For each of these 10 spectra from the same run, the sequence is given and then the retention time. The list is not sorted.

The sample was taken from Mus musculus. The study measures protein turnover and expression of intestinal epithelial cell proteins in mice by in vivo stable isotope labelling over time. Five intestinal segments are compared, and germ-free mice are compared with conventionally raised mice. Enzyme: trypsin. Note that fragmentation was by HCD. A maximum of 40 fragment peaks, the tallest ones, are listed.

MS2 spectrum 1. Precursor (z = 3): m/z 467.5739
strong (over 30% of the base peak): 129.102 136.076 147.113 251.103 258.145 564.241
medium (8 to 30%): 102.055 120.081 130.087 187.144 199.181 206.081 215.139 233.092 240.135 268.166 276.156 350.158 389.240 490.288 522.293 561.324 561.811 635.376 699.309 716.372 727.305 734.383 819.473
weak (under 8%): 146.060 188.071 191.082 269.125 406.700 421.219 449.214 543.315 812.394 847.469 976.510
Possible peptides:
* DYERYLATIEK, secure, 99%
Peak identities:
  147.113 y1+
  276.156 y2+
  389.240 y3+
  490.288 y4+
  561.324 y5+
  561.811 y9++
  564.241 b4+
  727.305 b5+
  129.102 y1-H2O+
  130.087 y1-NH3+
  258.145 y2-H2O+
  543.315 y5-H2O+
  251.103 a2+
  699.309 a5+
  187.144 TI-CO internal
  215.139 TI internal
  449.214 YER internal
  102.055 E immonium
  136.076 Y immonium
tR = 53.9 min

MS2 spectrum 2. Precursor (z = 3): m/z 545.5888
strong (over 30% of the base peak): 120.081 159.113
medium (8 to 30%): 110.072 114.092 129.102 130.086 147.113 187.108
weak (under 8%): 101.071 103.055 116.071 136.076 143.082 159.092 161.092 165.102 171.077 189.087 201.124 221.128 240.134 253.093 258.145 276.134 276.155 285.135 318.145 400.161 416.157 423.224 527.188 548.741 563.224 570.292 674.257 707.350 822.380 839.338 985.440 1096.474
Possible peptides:
* SVSTFQYDHFFEK, secure, 99%
Peak identities:
  147.113 y1+
  276.155 y2+
  423.224 y3+
  570.292 y4+
  707.350 y5+
  822.380 y6+
  985.440 y7+
  187.108 b2+
  129.102 y1-H2O+
  130.086 y1-NH3+
  258.145 y2-H2O+
  1096.474 y8-NH3+
  548.741 y8-NH3++
  159.113 a2+
  161.092 ST-CO internal
  171.077 ST-H2O internal
  189.087 ST internal
  253.093 DH internal
  276.134 FQ internal
  285.135 HF internal
  400.161 DHF internal
  416.157 YDH internal
  563.224 YDHF internal
  101.071 Q immonium
  110.072 H immonium
  120.081 F immonium
  136.076 Y immonium
tR = 60.8 min

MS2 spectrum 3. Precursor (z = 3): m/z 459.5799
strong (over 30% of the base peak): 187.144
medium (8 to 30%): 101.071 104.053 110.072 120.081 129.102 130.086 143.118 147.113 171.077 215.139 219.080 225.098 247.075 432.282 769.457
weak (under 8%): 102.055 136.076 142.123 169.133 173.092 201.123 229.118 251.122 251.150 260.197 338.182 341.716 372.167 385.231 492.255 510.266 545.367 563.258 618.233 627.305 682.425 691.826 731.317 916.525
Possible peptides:
* TLDMFSHITALK, secure, 99%
Peak identities:
  147.113 y1+
  260.197 y2+
  432.282 y4+
  545.367 y5+
  682.425 y6+
  341.716 y6++
  769.457 y7+
  385.231 y7++
  916.525 y8+
  215.139 b2+
  129.102 y1-H2O+
  130.086 y1-NH3+
  187.144 a2+
  173.092 TA internal
  201.123 LD-CO internal
  219.080 DM-CO internal
  225.098 SH internal
  229.118 LD internal
  247.075 DM internal
  251.150 HI internal
  338.182 SHI internal
  372.167 FSH internal
  104.053 M immonium
  110.072 H immonium
  120.081 F immonium
tR = 70.7 min

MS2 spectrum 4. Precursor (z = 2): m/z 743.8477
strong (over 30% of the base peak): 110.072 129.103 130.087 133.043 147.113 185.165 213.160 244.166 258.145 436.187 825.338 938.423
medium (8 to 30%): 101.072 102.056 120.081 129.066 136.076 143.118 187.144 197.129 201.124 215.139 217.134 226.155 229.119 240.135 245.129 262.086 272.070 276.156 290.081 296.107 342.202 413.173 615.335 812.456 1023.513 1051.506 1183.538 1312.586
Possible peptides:
* C[Carbamidomethyl]YRVMDLIC[Carbamidomethyl]EK, secure, 99%
Peak identities:
  147.113 y1+
  276.156 y2+
  436.187 y3+
  825.338 b6+
  413.173 b6++
  938.423 b7+
  1051.506 b8+
  129.103 y1-H2O+
  130.087 y1-NH3+
  258.145 y2-H2O+
  133.043 a1+
  296.107 a2+
  1023.513 a8+
  201.124 DL-CO internal
  229.119 DL internal
  262.086 C[Carbamidomethyl]E-CO internal
  272.070 C[Carbamidomethyl]E-H2O internal
  290.081 C[Carbamidomethyl]E internal
  342.202 DLI internal
  102.056 E immonium
  136.076 Y immonium
tR = 53.4 min

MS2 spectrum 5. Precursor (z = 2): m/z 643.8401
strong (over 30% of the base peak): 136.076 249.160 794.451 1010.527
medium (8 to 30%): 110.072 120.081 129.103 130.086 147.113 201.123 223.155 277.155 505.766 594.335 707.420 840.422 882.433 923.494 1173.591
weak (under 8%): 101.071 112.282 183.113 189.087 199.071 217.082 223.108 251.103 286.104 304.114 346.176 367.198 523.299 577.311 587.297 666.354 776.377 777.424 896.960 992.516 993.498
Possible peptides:
* LYSESLARYGK, secure, 99%
Peak identities:
  147.113 y1+
  367.198 y3+
  523.299 y4+
  594.335 y5+
  707.420 y6+
  794.451 y7+
  923.494 y8+
  1010.527 y9+
  505.766 y9++
  1173.591 y10+
  587.297 y10++
  277.155 b2+
  129.103 y1-H2O+
  130.086 y1-NH3+
  577.311 y5-NH3+
  777.424 y7-NH3+
  992.516 y9-H2O+
  993.498 y9-NH3+
  346.176 b3-H2O+
  249.160 a2+
  183.113 SL-H2O internal
  189.087 SE-CO internal
  199.071 SE-H2O internal
  201.123 SL internal
  217.082 SE internal
  223.108 YS-CO internal
  251.103 YS internal
  286.104 SES-H2O internal
  304.114 SES internal
  136.076 Y immonium
tR = 25.1 min

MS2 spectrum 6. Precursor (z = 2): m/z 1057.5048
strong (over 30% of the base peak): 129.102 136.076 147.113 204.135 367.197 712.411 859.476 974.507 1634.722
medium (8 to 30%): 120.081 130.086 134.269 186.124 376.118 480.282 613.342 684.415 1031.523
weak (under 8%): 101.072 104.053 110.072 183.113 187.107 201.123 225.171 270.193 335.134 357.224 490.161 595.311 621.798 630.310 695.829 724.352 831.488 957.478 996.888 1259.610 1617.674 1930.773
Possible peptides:
* RISQQVFDGNNMEDIYGK, secure, 99%
Peak identities:
  147.113 y1+
  204.135 y2+
  367.197 y3+
  480.282 y4+
  595.311 y5+
  724.352 y6+
  270.193 b2+
  357.224 b3+
  613.342 b5+
  712.411 b6+
  859.476 b7+
  974.507 b8+
  1031.523 b9+
  1259.610 b11+
  630.310 b11++
  695.829 b12++
  1634.722 b14+
  129.102 y1-H2O+
  130.086 y1-NH3+
  186.124 y2-H2O+
  187.107 y2-NH3+
  957.478 b8-NH3+
  621.798 b11-NH3++
  684.415 a6+
  831.488 a7+
  183.113 IS-H2O internal
  201.123 IS internal
  376.118 MED internal
  490.161 NMED internal
  101.072 Q immonium
  104.053 M immonium
  120.081 F immonium
  136.076 Y immonium
tR = 53.3 min

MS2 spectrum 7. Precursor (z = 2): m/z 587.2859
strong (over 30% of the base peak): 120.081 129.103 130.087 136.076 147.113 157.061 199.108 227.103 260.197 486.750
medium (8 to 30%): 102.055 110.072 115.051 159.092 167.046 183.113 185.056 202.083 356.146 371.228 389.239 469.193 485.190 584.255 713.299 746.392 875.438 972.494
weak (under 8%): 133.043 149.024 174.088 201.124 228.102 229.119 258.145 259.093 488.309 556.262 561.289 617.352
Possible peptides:
* SNPEEEVELK, secure, 99%
Peak identities:
  147.113 y1+
  260.197 y2+
  389.239 y3+
  488.309 y4+
  617.352 y5+
  746.392 y6+
  875.438 y7+
  972.494 y8+
  486.750 y8++
  202.083 b2+
  129.103 y1-H2O+
  130.087 y1-NH3+
  371.228 y3-H2O+
  185.056 b2-NH3+
  174.088 a2+
  356.146 PEE internal
  485.190 PEEE internal
  584.255 PEEEV internal
  713.299 PEEEVE internal
  102.055 E immonium
tR = 22.4 min

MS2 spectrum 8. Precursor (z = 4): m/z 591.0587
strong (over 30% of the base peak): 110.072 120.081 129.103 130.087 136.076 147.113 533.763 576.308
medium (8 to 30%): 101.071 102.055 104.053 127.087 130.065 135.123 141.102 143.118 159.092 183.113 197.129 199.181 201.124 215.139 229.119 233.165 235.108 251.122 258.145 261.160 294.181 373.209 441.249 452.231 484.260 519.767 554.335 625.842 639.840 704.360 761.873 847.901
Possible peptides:
* YRQQGRNYIVEDGDIIFFK, probable, 90%
Peak identities:
  147.113 y1+
  294.181 y2+
  441.249 y3+
  554.335 y4+
  452.231 b7++
  533.763 b8++
  639.840 b10++
  704.360 b11++
  761.873 b12++
  847.901 b14++
  129.103 y1-H2O+
  130.087 y1-NH3+
  201.124 VE-CO internal
  229.119 VE internal
  233.165 IF-CO internal
  261.160 IF internal
  101.071 Q immonium
  102.055 E immonium
  120.081 F immonium
  136.076 Y immonium
tR = 68.1 min

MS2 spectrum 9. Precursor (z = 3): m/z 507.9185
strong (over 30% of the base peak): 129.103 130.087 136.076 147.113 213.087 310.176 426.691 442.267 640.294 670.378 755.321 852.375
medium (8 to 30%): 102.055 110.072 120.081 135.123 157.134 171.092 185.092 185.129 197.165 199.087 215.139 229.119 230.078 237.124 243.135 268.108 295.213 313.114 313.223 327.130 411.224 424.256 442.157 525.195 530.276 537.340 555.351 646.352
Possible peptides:
* KALELDPDNDTYK, secure, 99%
Peak identities:
  147.113 y1+
  310.176 y2+
  411.224 y3+
  640.294 y5+
  755.321 y6+
  852.375 y7+
  426.691 y7++
  313.223 b3+
  442.267 b4+
  555.351 b5+
  670.378 b6+
  129.103 y1-H2O+
  130.087 y1-NH3+
  295.213 b3-H2O+
  424.256 b4-H2O+
  537.340 b5-H2O+
  157.134 AL-CO internal
  185.092 DP-CO internal
  185.129 AL internal
  213.087 DP internal
  215.139 LE-CO internal
  229.119 LD internal
  230.078 DN internal
  243.135 LE internal
  327.130 PDN internal
  442.157 DPDN internal
  102.055 E immonium
  136.076 Y immonium
tR = 26.5 min

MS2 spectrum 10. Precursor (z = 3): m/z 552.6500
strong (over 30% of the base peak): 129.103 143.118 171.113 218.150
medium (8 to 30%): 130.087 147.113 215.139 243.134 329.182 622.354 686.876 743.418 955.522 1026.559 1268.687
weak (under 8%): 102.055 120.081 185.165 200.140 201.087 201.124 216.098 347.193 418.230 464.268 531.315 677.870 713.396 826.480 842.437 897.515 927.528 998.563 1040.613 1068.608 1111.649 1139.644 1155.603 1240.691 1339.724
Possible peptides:
* AVLESQVRELLAEAK, secure, 99%
Peak identities:
  147.113 y1+
  218.150 y2+
  347.193 y3+
  418.230 y4+
  531.315 y5+
  622.354 y11++
  686.876 y12++
  743.418 y13++
  171.113 b2+
  129.103 y1-H2O+
  130.087 y1-NH3+
  200.140 y2-H2O+
  201.124 y2-NH3+
  329.182 y3-H2O+
  1139.644 y10-NH3+
  677.870 y12-H2O++
  143.118 a2+
  201.087 AE internal
  215.139 LE-CO internal
  216.098 SQ internal
  243.134 LE internal
  102.055 E immonium
tR = 82.8 min